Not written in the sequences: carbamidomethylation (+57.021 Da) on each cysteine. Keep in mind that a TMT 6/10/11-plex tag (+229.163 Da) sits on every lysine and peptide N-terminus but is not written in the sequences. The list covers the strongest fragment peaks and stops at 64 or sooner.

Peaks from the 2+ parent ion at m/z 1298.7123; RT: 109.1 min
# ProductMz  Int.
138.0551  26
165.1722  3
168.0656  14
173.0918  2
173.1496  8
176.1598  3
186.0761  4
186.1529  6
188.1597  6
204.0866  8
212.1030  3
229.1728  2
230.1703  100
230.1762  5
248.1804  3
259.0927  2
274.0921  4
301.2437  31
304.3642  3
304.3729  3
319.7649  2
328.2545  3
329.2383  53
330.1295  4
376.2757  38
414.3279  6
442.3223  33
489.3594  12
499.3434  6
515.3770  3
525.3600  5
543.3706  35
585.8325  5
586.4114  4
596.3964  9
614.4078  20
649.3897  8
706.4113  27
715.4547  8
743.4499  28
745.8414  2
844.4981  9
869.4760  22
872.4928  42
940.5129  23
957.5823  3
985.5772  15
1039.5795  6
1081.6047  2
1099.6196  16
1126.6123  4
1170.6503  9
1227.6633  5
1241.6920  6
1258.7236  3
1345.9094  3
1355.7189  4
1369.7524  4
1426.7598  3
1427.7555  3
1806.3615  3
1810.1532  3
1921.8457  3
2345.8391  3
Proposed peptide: VLTAEELNAAQTSVAYGCIK, 0.99
Chemical formula: C108[13C]8H192N26[15N]2O36S | Calculated mass: 2595.3984 Da | Error: +4.5 ppm | Bonds covered: 19 of 19 | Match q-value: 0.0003 | Protein match: Arginine--tRNA ligase, cytoplasmic (RARS1, P54136) | Residues: 485-504 | Species: Homo sapiens | Measured neutral mass: 2595.410 Da | Order taken from the database: none
Marked peaks: 173.09 internal TA | 230.17 tag ion | 259.09 internal EE | 301.24 a1 | 329.24 b1 | 330.13 internal AEE | 376.28 y1 | 414.33 a2 | 442.32 b2 | 489.36 y2 | 515.38 a3 | 525.36 b3-H2O | 543.37 b3 | 586.41 a4 | 596.40 b4-H2O | 614.41 b4 | 649.39 y3 | 706.41 y4 | 715.45 a5 | 743.45 b5 | 844.50 a6 | 869.48 y5 | 872.49 b6 | 940.51 y6 | 957.58 a7 | 985.58 b7 | 1039.58 y7 | 1081.60 b8-H2O | 1099.62 b8 | 1126.61 y8 | 1170.65 b9 | 1227.66 y9 | 1241.69 b10 | 1355.72 y10 | 1369.75 b11 | 1426.76 y11 | 1427.76 y11 isotope

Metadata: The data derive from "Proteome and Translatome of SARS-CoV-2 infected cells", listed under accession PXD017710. The sample material stems from Homo sapiens. Experimental condition: run type: fraction series; material: cells; fraction: 5. The digest was prepared with trypsin. Instrument = Q Exactive HF; fragmentation = HCD.